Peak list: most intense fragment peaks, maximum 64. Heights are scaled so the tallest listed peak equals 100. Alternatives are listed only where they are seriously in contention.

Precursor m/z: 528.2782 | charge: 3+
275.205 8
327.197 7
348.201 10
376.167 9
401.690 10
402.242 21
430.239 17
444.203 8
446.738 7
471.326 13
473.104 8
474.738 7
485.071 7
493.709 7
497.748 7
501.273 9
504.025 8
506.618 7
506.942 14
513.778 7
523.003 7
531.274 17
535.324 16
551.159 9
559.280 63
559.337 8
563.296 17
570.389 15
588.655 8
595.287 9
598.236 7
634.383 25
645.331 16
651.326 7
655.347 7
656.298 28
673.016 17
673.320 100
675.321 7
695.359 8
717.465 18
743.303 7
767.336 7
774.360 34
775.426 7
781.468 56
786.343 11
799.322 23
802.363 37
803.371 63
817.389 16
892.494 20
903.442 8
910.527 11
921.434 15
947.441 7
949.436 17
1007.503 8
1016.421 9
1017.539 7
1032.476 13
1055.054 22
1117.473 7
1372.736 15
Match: RTTAENEFVM(+15.99)LKK
Match confidence: confident
Mods: oxidation on M10
Calculated monoisotopic mass: 1581.8185 Da
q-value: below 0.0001
Protein match: Keratin, type II cytoskeletal 5 (KRT5, P13647)
Position in protein: 265-277
Taxon: Homo sapiens
Observed mass: 1581.813 Da
Order taken from the database: R1-A4, M10-L11
Assignments:
275.205 8 y2
327.197 7 none
348.201 10 none
376.167 9 none
401.690 10 b7^2+
402.242 21 a4
430.239 17 b4
444.203 8 none
446.738 7 none
471.326 13 y4-CH4SO
473.104 8 none
474.738 7 none
485.071 7 none
493.709 7 none
497.748 7 none
501.273 9 none
504.025 8 none
506.618 7 none
506.942 14 precursor-CH4SO^3+
513.778 7 none
523.003 7 none
531.274 17 none
535.324 16 y4
551.159 9 none
559.280 63 b5
559.337 8 none
563.296 17 none
570.389 15 none
588.655 8 none
595.287 9 none
598.236 7 none
634.383 25 y5
645.331 16 a6
651.326 7 none
655.347 7 none
656.298 28 b6-NH3
673.016 17 none
673.320 100 b6
675.321 7 none
695.359 8 none
717.465 18 y6-CH4SO
743.303 7 none
767.336 7 none
774.360 34 none
775.426 7 none
781.468 56 y6
786.343 11 none
799.322 23 none
802.363 37 b7
803.371 63 none
817.389 16 none
892.494 20 y7-H2O
903.442 8 none
910.527 11 none
921.434 15 a8
947.441 7 none
949.436 17 b8
1007.503 8 y8-NH3
1016.421 9 none
1017.539 7 none
1032.476 13 none
1055.054 22 none
1117.473 7 none
1372.736 15 none

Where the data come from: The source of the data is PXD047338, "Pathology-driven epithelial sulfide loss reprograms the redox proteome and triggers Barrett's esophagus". Source organism: Homo sapiens. The sample: material: esophageal biopsy. Peptides were produced with trypsin as the protease. For these measurements the instrument was timsTOF Pro 2.